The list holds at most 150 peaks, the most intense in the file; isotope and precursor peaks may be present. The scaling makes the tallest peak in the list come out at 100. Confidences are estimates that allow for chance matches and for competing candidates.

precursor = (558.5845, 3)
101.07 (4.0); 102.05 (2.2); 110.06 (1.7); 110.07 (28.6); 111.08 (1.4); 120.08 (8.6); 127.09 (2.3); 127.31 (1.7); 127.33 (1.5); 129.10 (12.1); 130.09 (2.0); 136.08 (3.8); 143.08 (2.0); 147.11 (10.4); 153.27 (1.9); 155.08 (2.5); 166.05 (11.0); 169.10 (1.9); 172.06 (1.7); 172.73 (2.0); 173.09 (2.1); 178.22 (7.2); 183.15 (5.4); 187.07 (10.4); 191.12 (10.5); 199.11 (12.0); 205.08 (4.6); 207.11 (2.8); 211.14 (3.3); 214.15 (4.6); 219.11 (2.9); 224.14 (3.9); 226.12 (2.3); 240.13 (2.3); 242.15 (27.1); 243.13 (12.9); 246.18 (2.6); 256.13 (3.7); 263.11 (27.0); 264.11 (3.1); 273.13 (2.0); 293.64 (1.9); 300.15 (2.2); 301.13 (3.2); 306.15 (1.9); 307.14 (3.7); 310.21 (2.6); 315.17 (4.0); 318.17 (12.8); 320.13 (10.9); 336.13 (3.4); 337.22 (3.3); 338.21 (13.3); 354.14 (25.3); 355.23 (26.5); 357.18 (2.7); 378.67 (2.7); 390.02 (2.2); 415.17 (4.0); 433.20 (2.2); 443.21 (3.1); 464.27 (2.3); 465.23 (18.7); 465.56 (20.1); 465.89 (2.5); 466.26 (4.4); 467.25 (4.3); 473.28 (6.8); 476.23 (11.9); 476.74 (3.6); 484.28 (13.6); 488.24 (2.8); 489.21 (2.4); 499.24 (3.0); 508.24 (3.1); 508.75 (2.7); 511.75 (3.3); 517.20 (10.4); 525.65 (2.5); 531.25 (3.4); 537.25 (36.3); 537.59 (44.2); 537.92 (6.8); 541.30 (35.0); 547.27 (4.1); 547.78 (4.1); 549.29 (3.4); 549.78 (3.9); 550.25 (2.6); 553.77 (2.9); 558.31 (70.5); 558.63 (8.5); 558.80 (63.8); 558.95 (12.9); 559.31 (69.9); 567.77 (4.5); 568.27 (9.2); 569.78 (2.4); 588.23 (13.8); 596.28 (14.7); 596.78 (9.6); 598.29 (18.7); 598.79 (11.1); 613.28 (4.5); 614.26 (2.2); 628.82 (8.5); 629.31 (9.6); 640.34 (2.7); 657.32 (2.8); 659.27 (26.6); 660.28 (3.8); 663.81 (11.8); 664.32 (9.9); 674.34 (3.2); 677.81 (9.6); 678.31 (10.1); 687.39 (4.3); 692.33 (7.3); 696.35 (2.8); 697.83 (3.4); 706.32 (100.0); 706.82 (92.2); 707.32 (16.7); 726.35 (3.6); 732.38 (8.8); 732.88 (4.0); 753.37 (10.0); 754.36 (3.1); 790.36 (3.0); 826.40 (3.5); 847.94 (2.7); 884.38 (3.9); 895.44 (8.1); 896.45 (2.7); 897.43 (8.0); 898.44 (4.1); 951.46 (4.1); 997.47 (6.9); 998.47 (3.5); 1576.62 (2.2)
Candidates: no reliable match
Observed mass: 1672.732 Da

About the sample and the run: Conditions of this sample: run type: standard; material: synthetic tryptic peptide pool. MS instrument: Orbitrap Fusion ETD | fragmentation: HCD. Source: synthetic peptides.